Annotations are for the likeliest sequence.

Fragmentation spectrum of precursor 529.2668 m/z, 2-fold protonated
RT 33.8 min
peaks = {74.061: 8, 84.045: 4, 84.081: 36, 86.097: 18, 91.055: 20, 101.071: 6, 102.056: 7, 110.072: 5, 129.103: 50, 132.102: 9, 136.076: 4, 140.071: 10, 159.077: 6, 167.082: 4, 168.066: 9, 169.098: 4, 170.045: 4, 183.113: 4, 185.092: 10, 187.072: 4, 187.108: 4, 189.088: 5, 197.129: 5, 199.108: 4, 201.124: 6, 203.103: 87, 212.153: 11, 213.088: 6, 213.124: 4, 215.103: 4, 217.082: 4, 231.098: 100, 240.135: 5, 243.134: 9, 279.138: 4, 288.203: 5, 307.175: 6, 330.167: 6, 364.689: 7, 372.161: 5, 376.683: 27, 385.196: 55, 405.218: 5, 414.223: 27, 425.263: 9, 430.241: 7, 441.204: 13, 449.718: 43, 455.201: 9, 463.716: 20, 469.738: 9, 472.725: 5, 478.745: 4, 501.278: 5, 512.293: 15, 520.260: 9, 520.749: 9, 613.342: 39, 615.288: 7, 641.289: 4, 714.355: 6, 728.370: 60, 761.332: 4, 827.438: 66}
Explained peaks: 132.102: y1; 288.203: y2; 425.263: y3; 512.293: y4; 613.342: y5; 307.175: y5++; 728.370: y6; 364.689: y6++; 827.438: y7; 414.223: y7++; 478.745: y8++; 231.098: b2; 330.167: b3; 463.716: b8++; 405.218: y7-H2O++; 469.738: y8-H2O++; 213.088: b2-H2O; 74.061: a1; 203.103: a2; 520.260: prec-H2O++; 187.108: int. VD-CO; 189.088: int. TS; 215.103: int. VD; 217.082: int. DT; 84.045: imm E-H2O; 86.097: imm L/I; 102.056: imm E; 110.072: imm H
Ranking:
1) TEVDTSHRL, 99%
Elemental formula: C43H72N14O17 | Calculated mass: 1056.5200 Da | Intensity explained: 57% | Bonds covered: 8 of 8 | Species: Homo sapiens | Residues whose order the peaks leave open: none

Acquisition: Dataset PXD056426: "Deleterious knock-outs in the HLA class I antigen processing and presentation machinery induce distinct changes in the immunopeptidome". Organism of origin: Homo sapiens. HLA-I complexes immunoprecipitated with cross-linked W6/32 antibody from 10^8 cells, C18 desalting, iRT spike-in; Easy-nLC 1200 with 450 mm C18 column, 120 min gradient, Q Exactive HF-X, DDA Top20 and DIA. Conditions of this sample: strain: HAP1; material: cultured cells; extract: HLA class I immunopeptides (W6/32 immunoprecipitation). Data were acquired on peptides that had not been treated with a protease. Fragmentation: HCD.